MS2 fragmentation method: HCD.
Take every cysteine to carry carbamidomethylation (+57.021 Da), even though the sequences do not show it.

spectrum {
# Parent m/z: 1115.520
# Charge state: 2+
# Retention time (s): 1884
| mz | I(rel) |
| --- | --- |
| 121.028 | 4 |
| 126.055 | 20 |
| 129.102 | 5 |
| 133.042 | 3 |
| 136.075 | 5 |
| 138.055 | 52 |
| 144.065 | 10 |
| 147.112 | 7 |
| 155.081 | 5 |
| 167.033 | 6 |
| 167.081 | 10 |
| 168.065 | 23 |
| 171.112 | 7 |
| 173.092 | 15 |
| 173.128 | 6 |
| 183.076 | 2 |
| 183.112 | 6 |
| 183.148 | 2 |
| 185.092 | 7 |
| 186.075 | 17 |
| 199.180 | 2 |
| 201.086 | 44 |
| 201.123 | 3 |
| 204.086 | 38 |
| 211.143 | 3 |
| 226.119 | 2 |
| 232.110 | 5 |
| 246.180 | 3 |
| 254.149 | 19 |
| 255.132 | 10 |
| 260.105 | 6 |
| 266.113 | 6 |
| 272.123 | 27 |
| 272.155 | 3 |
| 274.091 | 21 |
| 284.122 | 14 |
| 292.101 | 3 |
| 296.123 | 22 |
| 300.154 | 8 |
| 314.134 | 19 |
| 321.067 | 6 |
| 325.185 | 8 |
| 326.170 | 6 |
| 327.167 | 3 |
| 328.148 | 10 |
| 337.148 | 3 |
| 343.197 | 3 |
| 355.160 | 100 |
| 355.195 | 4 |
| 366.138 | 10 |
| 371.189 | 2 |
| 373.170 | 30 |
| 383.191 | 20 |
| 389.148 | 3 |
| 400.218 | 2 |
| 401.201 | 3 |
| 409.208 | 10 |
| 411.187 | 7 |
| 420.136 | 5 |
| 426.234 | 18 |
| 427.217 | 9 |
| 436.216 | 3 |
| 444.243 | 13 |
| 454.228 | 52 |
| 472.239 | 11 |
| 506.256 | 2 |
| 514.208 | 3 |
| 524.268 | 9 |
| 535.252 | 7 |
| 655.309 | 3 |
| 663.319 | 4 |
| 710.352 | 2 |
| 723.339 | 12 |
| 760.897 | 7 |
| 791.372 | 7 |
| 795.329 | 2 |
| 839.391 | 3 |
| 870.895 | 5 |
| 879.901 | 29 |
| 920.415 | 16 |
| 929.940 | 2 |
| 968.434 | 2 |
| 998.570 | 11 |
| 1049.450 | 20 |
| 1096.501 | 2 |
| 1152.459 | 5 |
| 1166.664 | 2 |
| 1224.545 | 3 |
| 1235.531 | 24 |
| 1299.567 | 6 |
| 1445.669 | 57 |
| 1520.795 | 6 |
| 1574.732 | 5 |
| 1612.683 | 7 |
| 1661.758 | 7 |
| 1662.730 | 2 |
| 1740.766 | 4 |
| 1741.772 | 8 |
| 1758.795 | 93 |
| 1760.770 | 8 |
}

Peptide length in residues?
Residue count: 19.

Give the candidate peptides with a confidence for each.
#1 AEATVPSEPIWEEQQCEVK 99%

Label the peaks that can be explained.
m/z 355.16: b4-H2O
m/z 1758.80: y14
m/z 1445.67: y11
m/z 454.23: b5-H2O
m/z 201.09: b2
m/z 373.17: b4
m/z 879.90: y14²⁺
m/z 272.12: b3
m/z 1235.53: y9
m/z 296.12: internal-PSE-H2O
m/z 1049.45: y8
m/z 314.13: internal-PSE
m/z 920.42: y7
m/z 173.09: a2
m/z 444.24: a5
m/z 723.34: y11²⁺
m/z 472.24: b5
m/z 167.08: internal-PS-H2O
m/z 524.27: internal-PSEPI
m/z 427.22: internal-SEPI
m/z 1741.77: y14-NH3
m/z 185.09: internal-PS
m/z 791.37: y6
m/z 411.19: internal-PSEP
m/z 147.11: y1
m/z 535.25: y4
m/z 183.11: internal-TV-H2O
m/z 173.13: internal-TV-CO
m/z 129.10: y1-H2O
m/z 870.90: y14-H2O²⁺
m/z 201.12: internal-TV
m/z 401.20: internal-EATV
m/z 246.18: y2
m/z 211.14: internal-PI
m/z 133.04: imm(C(cam))
m/z 655.31: internal-PIWEE
m/z 389.15: internal-CEV
m/z 710.35: internal-PSEPIW
m/z 183.08: b2-H2O
m/z 183.15: internal-PI-CO

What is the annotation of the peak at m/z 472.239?
The annotation at m/z 472.239 is b5, which stands for the first 5 residues (AEATV), charge 1+.

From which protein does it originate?
Thrombomodulin (THBD, P07204), residues 143 to 161.